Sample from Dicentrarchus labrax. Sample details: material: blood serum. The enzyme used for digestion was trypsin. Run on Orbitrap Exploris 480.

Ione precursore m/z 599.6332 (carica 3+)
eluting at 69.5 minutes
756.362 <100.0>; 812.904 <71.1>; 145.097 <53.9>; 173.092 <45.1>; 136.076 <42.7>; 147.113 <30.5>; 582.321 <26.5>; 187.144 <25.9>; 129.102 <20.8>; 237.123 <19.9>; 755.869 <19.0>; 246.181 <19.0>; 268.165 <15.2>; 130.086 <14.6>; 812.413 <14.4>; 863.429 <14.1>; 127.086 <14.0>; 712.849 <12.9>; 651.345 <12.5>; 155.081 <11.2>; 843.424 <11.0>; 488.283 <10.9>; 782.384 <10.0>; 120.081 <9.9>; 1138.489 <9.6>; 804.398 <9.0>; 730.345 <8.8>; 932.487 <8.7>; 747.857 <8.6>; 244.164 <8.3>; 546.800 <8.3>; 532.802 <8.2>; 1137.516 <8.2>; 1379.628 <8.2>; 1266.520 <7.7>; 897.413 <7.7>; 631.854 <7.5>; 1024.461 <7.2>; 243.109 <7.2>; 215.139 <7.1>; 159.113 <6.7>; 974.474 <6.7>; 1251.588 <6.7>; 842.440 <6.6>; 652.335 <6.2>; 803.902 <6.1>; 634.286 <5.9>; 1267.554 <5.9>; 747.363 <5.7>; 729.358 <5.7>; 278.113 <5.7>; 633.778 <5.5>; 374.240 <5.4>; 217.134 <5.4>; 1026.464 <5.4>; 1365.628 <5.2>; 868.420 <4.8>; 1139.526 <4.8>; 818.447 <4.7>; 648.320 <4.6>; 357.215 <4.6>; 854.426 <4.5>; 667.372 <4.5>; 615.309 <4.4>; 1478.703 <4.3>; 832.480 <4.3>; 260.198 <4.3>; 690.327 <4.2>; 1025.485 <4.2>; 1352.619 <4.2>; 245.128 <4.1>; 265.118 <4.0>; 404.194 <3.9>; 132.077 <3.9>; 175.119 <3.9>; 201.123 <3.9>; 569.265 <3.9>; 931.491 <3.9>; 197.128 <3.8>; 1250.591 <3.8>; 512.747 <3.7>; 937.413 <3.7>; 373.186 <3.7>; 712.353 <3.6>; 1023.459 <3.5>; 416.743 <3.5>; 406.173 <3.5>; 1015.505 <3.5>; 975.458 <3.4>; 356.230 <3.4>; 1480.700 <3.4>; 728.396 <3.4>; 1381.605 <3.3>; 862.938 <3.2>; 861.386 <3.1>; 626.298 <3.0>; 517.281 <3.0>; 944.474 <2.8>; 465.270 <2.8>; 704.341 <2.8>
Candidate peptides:
  ATLSQ[Deamidated]RLEDMYNQVK: secure
Mass error: +0.2 ppm; Matched intensity: 59%; Bonds covered: 13 of 14; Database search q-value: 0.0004; Taxon: Dicentrarchus labrax; Residues whose order the peaks leave open: R6-L7
Matched peaks: y1-H2O 129.102, y1-NH3 130.086, imm Y 136.076, a2 145.097, y1 147.113, b2-H2O 155.081, b2 173.092, internal-TL-CO 187.144, internal-TL-H2O 197.128, internal-LS 201.123, internal-TL 215.139, internal-NQ 243.109, y2 246.181, b3-H2O 268.165, internal-YN 278.113, y3-H2O 356.230, y3-NH3 357.215, y3 374.240, internal-YNQ 406.173, y4 488.283, y10²⁺ 648.320, y5 651.345, y11²⁺ 712.849, y12-H2O²⁺ 747.363, y12²⁺ 756.362, y6 782.384, y13-H2O²⁺ 803.902, y13-NH3²⁺ 804.398, y13²⁺ 812.904, y14-H2O²⁺ 854.426, y14²⁺ 863.429, y7 897.413, b9 1015.505, y8 1026.464